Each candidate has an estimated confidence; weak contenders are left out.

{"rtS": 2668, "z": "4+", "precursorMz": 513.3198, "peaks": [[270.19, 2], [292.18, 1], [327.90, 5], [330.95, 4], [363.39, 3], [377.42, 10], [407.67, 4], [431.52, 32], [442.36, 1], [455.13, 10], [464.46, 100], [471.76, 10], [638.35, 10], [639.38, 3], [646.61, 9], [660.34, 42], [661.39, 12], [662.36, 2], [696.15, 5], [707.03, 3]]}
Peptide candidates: {"[+229.1629]-VLPVPQK[+229.1629]AVPYPQR": "90%"}
Formula: C91[13C]8H162N22[15N]2O22
Matched intensity: 37%
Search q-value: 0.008
Protein: Beta-casein (CSN2, P02666)
Measured neutral mass: 2049.250 Da
Fragment matches: y5+ (660.34) | y5+ iso1 (661.39) | y10+++ (471.76) | b4+ (638.35) | b8++ (646.61) | b9++ (696.15) | y5++ (330.95) | b4+ iso1 (639.38) | y10++ (707.03) | b2+ (442.36)

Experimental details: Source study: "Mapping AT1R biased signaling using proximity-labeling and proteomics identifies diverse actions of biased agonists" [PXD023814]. The biological source of the sample is Homo sapiens. Recorded for this sample: material: cells (streptavidin-enriched proximity-labeled proteins); genotype: doxycycline-inducible AT1R-APEX overexpression; extract: biotin-streptavidin enrichment; method: TMT multiplexed labeling, Orbitrap. Proteins were proteolysed with trypsin. Fragmentation used: CID. Fragments were measured at unit resolution, so match them within 0.5 m/z.